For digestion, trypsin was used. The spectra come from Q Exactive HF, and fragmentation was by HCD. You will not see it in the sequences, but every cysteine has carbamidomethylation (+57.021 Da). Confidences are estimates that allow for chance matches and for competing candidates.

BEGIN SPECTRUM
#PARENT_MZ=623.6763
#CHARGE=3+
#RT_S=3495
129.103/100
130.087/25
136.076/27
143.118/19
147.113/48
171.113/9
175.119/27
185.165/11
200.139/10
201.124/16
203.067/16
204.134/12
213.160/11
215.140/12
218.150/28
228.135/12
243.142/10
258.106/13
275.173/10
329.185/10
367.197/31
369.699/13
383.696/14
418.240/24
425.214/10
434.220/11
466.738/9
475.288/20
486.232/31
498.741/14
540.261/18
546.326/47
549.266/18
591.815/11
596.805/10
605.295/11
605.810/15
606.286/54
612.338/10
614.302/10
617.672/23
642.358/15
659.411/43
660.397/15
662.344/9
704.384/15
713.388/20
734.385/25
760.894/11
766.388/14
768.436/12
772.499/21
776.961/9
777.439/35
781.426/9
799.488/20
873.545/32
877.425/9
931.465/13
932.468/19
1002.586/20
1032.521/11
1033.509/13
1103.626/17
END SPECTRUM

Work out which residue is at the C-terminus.
K, that is, lysine.

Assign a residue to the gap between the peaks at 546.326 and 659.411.
It works out to 113.085, which fits leucine or isoleucine (L/I) (residue mass 113.084).

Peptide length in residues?
The peptide has 18 residues.

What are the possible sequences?
1. SDIKGQHTETLLAGSLAK, confident

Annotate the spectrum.
129.103 y1-H2O, 130.087 y1-NH3, 147.113 y1, 200.139 y2-H2O, 201.124 y2-NH3, 203.067 b2, 215.140 int TL, 218.150 y2, 329.185 int LAGS, 383.696 b7(2+), 425.214 b8-H2O(2+), 434.220 b8(2+), 475.288 y5, 498.741 b9(2+), 540.261 b10-H2O(2+), 546.326 y6, 549.266 b10(2+), 596.805 b11-H2O(2+), 605.810 b11(2+), 612.338 y12-NH3(2+), 617.672 prec-H2O(3+), 659.411 y7, 662.344 b12(2+), 704.384 y14-H2O(2+), 713.388 y14(2+), 760.894 b15-H2O(2+), 766.388 b7, 768.436 y15-H2O(2+), 772.499 y8, 777.439 y15(2+), 873.545 y9, 1002.586 y10, 1103.626 y11

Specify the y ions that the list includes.
y1, y2, y5, y6, y7, y8, y9, y10, y11, y14 and y15.

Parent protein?
General transcription factor IIH subunit 3 (GTF2H3, Q13889), residues 122 to 139.